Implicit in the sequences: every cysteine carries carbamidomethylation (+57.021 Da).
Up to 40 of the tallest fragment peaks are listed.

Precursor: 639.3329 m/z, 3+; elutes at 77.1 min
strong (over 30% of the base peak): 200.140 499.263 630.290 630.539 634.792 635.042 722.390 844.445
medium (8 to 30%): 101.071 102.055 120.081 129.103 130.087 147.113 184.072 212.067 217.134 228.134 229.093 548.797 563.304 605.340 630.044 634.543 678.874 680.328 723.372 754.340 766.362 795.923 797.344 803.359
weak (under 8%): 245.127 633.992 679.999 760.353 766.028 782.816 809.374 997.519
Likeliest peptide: NNPFSFLVPPQESQRR
Conf.: 0.90
Matched intensity: 36%
Backbone bonds with an ion: 7 of 15
Residues the ladder does not order: P9-R16
Ions assigned:
- 101.07: imm. Q
- 102.06: imm. E
- 120.08: imm. F
- 212.07: b_2-NH3
- 229.09: b_2
- 499.26: y_8^2
- 548.80: y_9^2
- 563.30: y_14^3
- 605.34: y_10^2
- 678.87: y_11^2
- 722.39: y_12^2
- 795.92: y_13^2
- 844.45: y_14^2
- 997.52: y_8

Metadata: The sample: material: tempeh; extract: SDS lysate, S-Trap tryptic peptides. Peptides were generated by digestion with trypsin. Fragment spectra were generated by HCD and measured on Orbitrap Exploris 480.